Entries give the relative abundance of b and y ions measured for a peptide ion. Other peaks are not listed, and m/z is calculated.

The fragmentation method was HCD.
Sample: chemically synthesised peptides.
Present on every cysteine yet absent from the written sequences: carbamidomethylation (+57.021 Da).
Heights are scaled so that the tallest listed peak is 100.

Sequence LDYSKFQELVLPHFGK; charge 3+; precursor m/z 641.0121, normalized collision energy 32
#1 147.113  2 <y1>
#2 204.134  5 <y2>
#3 229.118  26 <b2>
#4 244.634  2 <y4²⁺>
#5 293.161  9 <y5²⁺>
#6 349.703  4 <y6²⁺>
#7 351.203  26 <y3>
#8 392.182  3 <b3>
#9 441.721  1 <b7²⁺>
#10 479.214  2 <b4>
#11 488.262  21 <y4>
#12 506.243  7 <b8²⁺>
#13 562.785  4 <b9²⁺>
#14 585.314  100 <y5>
#15 607.309  2 <b5>
#16 657.864  1 <y11²⁺>
#17 698.398  35 <y6>
#18 721.911  8 <y12²⁺>
#19 754.377  3 <b6>
#20 765.427  8 <y13²⁺>
#21 797.467  26 <y7>
#22 846.959  15 <y14²⁺>
#23 882.436  4 <b7>
#24 904.473  14 <y15²⁺>
#25 910.551  11 <y8>
#26 1011.478  23 <b8>
#27 1039.594  8 <y9>
#28 1124.562  10 <b9>
#29 1167.652  5 <y10>
#30 1223.631  6 <b10>
#31 1314.720  7 <y11>

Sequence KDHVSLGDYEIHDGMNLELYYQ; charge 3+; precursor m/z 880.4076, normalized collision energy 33
#1 147.076  100 <y1>
#2 244.129  11 <b2>
#3 310.140  50 <y2>
#4 381.188  8 <b3>
#5 473.203  4 <y3>
#6 480.257  16 <b4>
#7 567.289  5 <b5>
#8 572.767  3 <b10²⁺>
#9 680.373  9 <b6>
#10 697.839  6 <b12²⁺>
#11 755.352  7 <b13²⁺>
#12 783.863  8 <b14²⁺>
#13 849.383  11 <b15²⁺>
#14 852.421  8 <b8>
#15 906.404  47 <b16²⁺>
#16 962.947  20 <b17²⁺>
#17 1027.468  51 <b18²⁺>
#18 1084.010  21 <b19²⁺>
#19 1144.527  7 <b10>
#20 1165.542  5 <b20²⁺>
#21 1257.611  6 <b11>

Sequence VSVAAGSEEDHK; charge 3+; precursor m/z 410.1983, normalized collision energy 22
#1 147.113  2 <y1>
#2 187.108  42 <b2>
#3 284.172  7 <y2>
#4 357.213  2 <b4>
#5 372.662  3 <y6²⁺>
#6 399.199  3 <y3>
#7 401.172  13 <y7²⁺>
#8 436.691  34 <y8²⁺>
#9 472.209  83 <y9²⁺>
#10 521.744  65 <y10²⁺>
#11 528.241  5 <y4>
#12 565.260  100 <y11²⁺>
#13 657.284  7 <y5>
#14 744.316  7 <y6>
#15 801.337  32 <y7>
#16 872.374  29 <y8>
#17 943.412  29 <y9>

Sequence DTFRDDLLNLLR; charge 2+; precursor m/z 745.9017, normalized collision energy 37
#1 175.119  70 <y1>
#2 217.082  10 <b2>
#3 288.203  11 <y2>
#4 401.287  8 <y3>
#5 488.740  3 <b8²⁺>
#6 515.330  18 <y4>
#7 520.251  9 <b4>
#8 545.762  2 <b9²⁺>
#9 564.330  6 <y9²⁺>
#10 602.304  3 <b10²⁺>
#11 628.414  18 <y5>
#12 635.278  18 <b5>
#13 637.864  6 <y10²⁺>
#14 688.388  100 <y11²⁺>
#15 741.498  53 <y6>
#16 750.305  39 <b6>
#17 856.525  27 <y7>
#18 863.389  26 <b7>
#19 971.552  40 <y8>
#20 976.473  22 <b8>
#21 1090.516  41 <b9>
#22 1203.600  14 <b10>
#23 1316.684  8 <b11>

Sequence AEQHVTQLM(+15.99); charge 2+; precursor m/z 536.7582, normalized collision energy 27
#1 166.053  100 <y1>
#2 201.087  6 <b2>
#3 279.137  46 <y2>
#4 397.693  7 <b7²⁺>
#5 407.196  4 <y3>
#6 436.718  1 <y7²⁺>
#7 454.235  5 <b8²⁺>
#8 466.204  9 <b4>
#9 508.244  6 <y4>
#10 565.273  26 <b5>
#11 607.312  2 <y5>
#12 666.321  15 <b6>
#13 744.371  2 <y6>
#14 794.379  47 <b7>
#15 872.429  4 <y7>
#16 907.463  56 <b8>

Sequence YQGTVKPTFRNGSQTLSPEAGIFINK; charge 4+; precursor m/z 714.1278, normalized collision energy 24
#1 147.113  3 <y1>
#2 261.156  9 <y2>
#3 292.129  12 <b2>
#4 374.240  3 <y3>
#5 494.777  100 <y9²⁺>
#6 521.308  16 <y4>
#7 538.293  22 <y10²⁺>
#8 549.267  2 <b5>
#9 555.950  16 <b15³⁺>
#10 611.327  3 <y17³⁺>
#11 622.655  29 <b17³⁺>
#12 634.392  3 <y5>
#13 660.350  5 <y18³⁺>
#14 691.414  26 <y6>
#15 740.706  2 <b21³⁺>
#16 762.451  22 <y7>
#17 782.897  12 <b14²⁺>
#18 833.421  50 <b15²⁺>
#19 854.794  5 <y24³⁺>
#20 889.963  41 <b16²⁺>
#21 891.493  19 <y8>
#22 933.479  83 <b17²⁺>
#23 988.546  53 <y9>
#24 1046.526  9 <b19²⁺>
#25 1075.578  21 <y10>
#26 1110.556  7 <b21²⁺>

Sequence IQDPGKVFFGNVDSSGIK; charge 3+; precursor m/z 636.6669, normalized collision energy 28
#1 147.113  4 <y1>
#2 242.150  28 <b2>
#3 317.218  2 <y3>
#4 357.177  18 <b3>
#5 404.250  2 <y4>
#6 491.282  9 <y5>
#7 512.259  1 <y10²⁺>
#8 606.309  17 <y6>
#9 639.346  2 <b6>
#10 699.375  4 <y13²⁺>
#11 705.378  9 <y7>
#12 727.886  6 <y14²⁺>
#13 738.414  3 <b7>
#14 776.412  100 <y15²⁺>
#15 819.421  6 <y8>
#16 833.925  41 <y16²⁺>
#17 876.442  24 <y9>
#18 885.483  3 <b8>
#19 897.955  10 <y17²⁺>
#20 1023.511  14 <y10>
#21 1170.579  17 <y11>
#22 1269.647  9 <y12>

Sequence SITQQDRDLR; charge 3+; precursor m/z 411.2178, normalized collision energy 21
#1 201.123  7 <b2>
#2 288.203  10 <y2>
#3 401.712  1 <y6²⁺>
#4 465.741  5 <y7²⁺>
#5 516.265  100 <y8²⁺>
#6 572.807  2 <y9²⁺>

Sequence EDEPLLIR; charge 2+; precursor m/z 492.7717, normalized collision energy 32
#1 175.119  20 <y1>
#2 245.077  16 <b2>
#3 288.203  31 <y2>
#4 306.216  44 <y5²⁺>
#5 374.119  2 <b3>
#6 401.287  41 <y3>
#7 514.371  28 <y4>
#8 611.424  100 <y5>
#9 740.466  14 <y6>
#10 855.493  6 <y7>

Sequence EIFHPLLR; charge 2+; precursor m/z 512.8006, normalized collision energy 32
#1 175.119  12 <y1>
#2 243.134  11 <b2>
#3 249.674  2 <y4²⁺>
#4 288.203  2 <y2>
#5 318.203  16 <y5²⁺>
#6 391.737  8 <y6²⁺>
#7 401.287  2 <y3>
#8 448.279  3 <y7²⁺>
#9 498.340  100 <y4>
#10 527.261  4 <b4>
#11 635.399  22 <y5>
#12 782.467  27 <y6>

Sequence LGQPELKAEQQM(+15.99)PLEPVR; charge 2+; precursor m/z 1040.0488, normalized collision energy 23
#1 175.119  9 <y1>
#2 299.171  9 <b3>
#3 371.240  36 <y3>
#4 500.283  5 <y4>
#5 525.267  9 <b5>
#6 638.351  23 <b6>
#7 710.420  32 <y6>
#8 766.446  18 <b7>
#9 777.919  9 <y13²⁺>
#10 837.483  14 <b8>
#11 857.455  9 <y7>
#12 890.967  100 <y15²⁺>
#13 954.996  5 <y16²⁺>
#14 966.525  18 <b9>
#15 983.507  5 <y17²⁺>
#16 985.514  9 <y8>
#17 1094.584  9 <b10>
#18 1113.572  14 <y9>
#19 1222.643  9 <b11>
#20 1242.615  14 <y10>
#21 1313.652  41 <y11>
#22 1369.678  14 <b12>
#23 1441.747  14 <y12>
#24 1554.831  5 <y13>
#25 1708.857  18 <b15>
#26 1780.926  5 <y15>

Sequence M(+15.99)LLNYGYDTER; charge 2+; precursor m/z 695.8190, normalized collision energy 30
#1 175.119  13 <y1>
#2 261.127  51 <b2>
#3 304.162  3 <y2>
#4 374.211  50 <b3>
#5 405.209  23 <y3>
#6 488.254  7 <b4>
#7 520.236  12 <y4>
#8 651.317  6 <b5>
#9 683.299  12 <y5>
#10 740.321  68 <y6>
#11 903.384  56 <y7>
#12 1017.427  100 <y8>
#13 1130.511  68 <y9>
#14 1243.595  6 <y10>

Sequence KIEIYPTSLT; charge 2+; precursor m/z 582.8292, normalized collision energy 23
#1 120.066  46 <y1>
#2 233.150  30 <y2>
#3 242.186  4 <b2>
#4 320.182  7 <y3>
#5 371.229  8 <b3>
#6 372.718  3 <b6²⁺>
#7 421.229  3 <y4>
#8 423.242  6 <b7²⁺>
#9 466.758  8 <b8²⁺>
#10 484.313  44 <b4>
#11 518.282  73 <y5>
#12 523.300  12 <b9²⁺>
#13 647.376  74 <b5>
#14 681.345  37 <y6>
#15 744.429  4 <b6>
#16 794.429  1 <y7>
#17 845.477  26 <b7>
#18 923.472  1 <y8>
#19 932.509  100 <b8>
#20 1045.593  46 <b9>